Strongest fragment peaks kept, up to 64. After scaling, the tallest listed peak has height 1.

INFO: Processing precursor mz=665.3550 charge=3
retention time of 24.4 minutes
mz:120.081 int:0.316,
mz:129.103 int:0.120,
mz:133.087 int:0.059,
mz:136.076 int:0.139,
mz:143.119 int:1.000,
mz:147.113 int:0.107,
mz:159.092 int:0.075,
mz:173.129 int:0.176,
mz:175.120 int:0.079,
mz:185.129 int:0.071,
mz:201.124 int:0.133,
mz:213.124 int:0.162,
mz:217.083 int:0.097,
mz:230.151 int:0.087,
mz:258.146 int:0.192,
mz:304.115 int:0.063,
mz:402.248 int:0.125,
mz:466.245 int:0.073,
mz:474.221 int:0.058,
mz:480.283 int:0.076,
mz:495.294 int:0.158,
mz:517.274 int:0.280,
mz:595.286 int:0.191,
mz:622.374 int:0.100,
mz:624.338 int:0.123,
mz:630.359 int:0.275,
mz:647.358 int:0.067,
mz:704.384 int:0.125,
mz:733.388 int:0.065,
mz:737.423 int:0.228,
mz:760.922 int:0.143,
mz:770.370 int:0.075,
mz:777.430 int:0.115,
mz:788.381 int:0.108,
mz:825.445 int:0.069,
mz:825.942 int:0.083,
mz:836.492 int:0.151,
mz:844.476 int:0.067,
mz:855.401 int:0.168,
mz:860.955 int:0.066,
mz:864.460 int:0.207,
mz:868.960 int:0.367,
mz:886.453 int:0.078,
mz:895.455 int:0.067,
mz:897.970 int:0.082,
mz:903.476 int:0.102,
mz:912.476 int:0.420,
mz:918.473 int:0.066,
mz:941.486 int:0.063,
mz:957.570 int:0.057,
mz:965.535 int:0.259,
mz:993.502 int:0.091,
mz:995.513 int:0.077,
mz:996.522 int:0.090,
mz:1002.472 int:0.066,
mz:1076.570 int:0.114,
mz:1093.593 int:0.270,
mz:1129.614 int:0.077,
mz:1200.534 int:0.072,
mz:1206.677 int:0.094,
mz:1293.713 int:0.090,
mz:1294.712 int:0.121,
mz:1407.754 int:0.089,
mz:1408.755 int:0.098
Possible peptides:
* [Carbamidomethyl]-LSSELNSLQEVLEGYKK (leaning)
Neutral mass: 1993.043 Da
Labelled peaks: 147.113 is y1; 495.294 is y4; 624.338 is y5; 737.423 is y6; 836.492 is y7; 965.535 is y8; 1093.593 is y9; 1206.677 is y10; 1293.713 is y11; 647.358 is y11^2; 1407.754 is y12; 704.384 is y12^2; 760.922 is y13^2; 825.445 is y14^2; 868.960 is y15^2; 912.476 is y16^2; 258.146 is b2; 474.221 is b4; 788.381 is b7; 129.103 is y1-H2O; 1076.570 is y9-NH3; 903.476 is y16-H2O^2; 770.370 is b7-H2O; 143.119 is a1; 230.151 is a2; 173.129 is int(SL-CO); 201.124 is int(SL); 217.083 is int(SE); 304.115 is int(SSE); 136.076 is immonium Y; 825.942 is y14^2 13C; 1294.712 is y11 13C; 1408.755 is y12 13C

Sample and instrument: Protein digestion was performed with trypsin. The mass spectrometer used was Orbitrap Fusion Lumos, with HCD as the fragmentation method.